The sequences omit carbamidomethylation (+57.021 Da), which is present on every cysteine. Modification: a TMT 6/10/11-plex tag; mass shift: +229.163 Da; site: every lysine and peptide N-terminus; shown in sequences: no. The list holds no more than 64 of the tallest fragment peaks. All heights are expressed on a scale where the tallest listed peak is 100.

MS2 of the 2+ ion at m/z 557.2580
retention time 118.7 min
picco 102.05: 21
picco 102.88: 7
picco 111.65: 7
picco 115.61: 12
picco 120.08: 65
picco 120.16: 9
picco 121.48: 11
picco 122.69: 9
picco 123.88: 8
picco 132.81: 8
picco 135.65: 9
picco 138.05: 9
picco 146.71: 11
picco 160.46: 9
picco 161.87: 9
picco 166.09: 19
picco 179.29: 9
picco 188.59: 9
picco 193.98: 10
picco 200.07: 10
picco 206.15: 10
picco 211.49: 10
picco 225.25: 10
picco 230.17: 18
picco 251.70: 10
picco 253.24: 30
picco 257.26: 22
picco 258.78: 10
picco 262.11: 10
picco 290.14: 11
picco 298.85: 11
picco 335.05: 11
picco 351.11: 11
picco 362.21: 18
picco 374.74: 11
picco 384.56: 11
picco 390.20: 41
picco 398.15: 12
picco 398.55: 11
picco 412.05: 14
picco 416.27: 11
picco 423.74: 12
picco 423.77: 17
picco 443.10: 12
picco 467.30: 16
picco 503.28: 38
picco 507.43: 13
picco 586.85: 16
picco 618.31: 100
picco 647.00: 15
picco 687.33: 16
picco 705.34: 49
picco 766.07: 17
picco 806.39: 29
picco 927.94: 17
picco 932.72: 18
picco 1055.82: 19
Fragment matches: 166.09 y1; 390.20 b1; 503.28 b2; 618.31 b3; 705.34 b4; 687.33 b4-H2O; 362.21 a1; 102.05 imm. E; 120.08 imm. F; 230.17 tag ion
Candidate sequences:
* CLDSENF [90%]
Mods: only the fixed ones; Monoisotopic mass: 1112.5011 Da; Intensity explained: 40%; Cleavages seen: 5 of 6; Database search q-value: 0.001; Species: Mytilus galloprovincialis; Precursor neutral mass: 1112.501 Da

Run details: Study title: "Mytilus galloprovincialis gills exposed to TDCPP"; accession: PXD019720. Species of origin: Mytilus galloprovincialis. Conditions of this sample: run type: fraction series; material: gills; mixed conditions: control, solvent control (acetone) and TDCPP 10 µg/L at 7 and 28 days; extract: high pH reversed-phase peptide fraction; fraction: fraction 1. Digested with trypsin. These spectra were measured on LTQ Orbitrap Elite.